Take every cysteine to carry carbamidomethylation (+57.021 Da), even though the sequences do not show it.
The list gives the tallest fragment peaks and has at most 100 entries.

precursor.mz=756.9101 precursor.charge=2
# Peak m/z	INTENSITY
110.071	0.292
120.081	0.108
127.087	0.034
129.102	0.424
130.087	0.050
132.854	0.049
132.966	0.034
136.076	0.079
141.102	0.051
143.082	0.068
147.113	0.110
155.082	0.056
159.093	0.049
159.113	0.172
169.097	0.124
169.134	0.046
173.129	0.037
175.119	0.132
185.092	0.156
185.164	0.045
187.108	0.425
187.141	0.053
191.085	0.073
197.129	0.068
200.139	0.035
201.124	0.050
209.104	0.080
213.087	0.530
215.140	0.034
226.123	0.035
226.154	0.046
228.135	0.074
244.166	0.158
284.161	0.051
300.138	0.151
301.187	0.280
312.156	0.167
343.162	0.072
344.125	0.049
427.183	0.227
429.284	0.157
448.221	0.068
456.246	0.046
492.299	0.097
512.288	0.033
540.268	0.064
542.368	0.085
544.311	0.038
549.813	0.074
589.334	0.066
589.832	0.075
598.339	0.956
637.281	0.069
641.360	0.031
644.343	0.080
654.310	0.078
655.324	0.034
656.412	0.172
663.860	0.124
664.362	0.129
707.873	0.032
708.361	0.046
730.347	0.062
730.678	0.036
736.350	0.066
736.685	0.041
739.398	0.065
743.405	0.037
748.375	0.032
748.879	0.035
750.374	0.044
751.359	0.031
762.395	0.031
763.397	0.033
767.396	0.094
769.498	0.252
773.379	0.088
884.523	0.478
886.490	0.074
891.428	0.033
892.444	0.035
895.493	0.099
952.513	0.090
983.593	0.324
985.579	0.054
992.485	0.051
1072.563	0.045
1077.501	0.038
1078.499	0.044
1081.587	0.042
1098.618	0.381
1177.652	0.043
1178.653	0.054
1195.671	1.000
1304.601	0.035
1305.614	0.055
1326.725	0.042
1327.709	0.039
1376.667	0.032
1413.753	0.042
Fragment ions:
147.11,y1
244.17,y2
301.19,y3
429.28,y4
542.37,y5
656.41,y6
769.50,y7
884.52,y8
983.59,y9
492.30,y9^2+
1098.62,y10
549.81,y10^2+
1195.67,y11
598.34,y11^2+
1326.73,y12
663.86,y12^2+
1413.75,y13
187.11,b2
129.10,y1-18
130.09,y1-17
226.15,y2-18
284.16,y3-17
1081.59,y10-17
1177.65,y11-18
1178.65,y11-17
589.33,y11-18^2+
589.83,y11-17^2+
169.10,b2-18
300.14,b3-18
159.11,a2
127.09,internal GP-28
155.08,internal GP
185.09,internal PD-28
200.14,internal LN-28
213.09,internal PD
228.14,internal LN
312.16,internal PDV
343.16,internal DLN
427.18,internal PDVD
456.25,internal DLNL
540.27,internal PDVDL
654.31,internal PDVDLN
664.36,y12^2+ isotope
Best hit: VSMPDVDLNLKGPK
Match confidence: near certain, 99%
Modified residues: none
Protein's organism: Homo sapiens
Observed mass: 1511.806 Da
Residues the ladder does not order: none

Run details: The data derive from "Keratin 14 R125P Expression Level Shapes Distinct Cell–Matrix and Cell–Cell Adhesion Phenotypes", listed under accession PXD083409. The sample is from Homo sapiens. Sample conditions: material: integrin adhesion complexes from keratinocytes; time: 72 h culture; extract: DTBP-crosslinked integrin adhesion complex isolation, in-gel trypsin digestion. Proteolysis: trypsin. The instrument used was Q Exactive HF.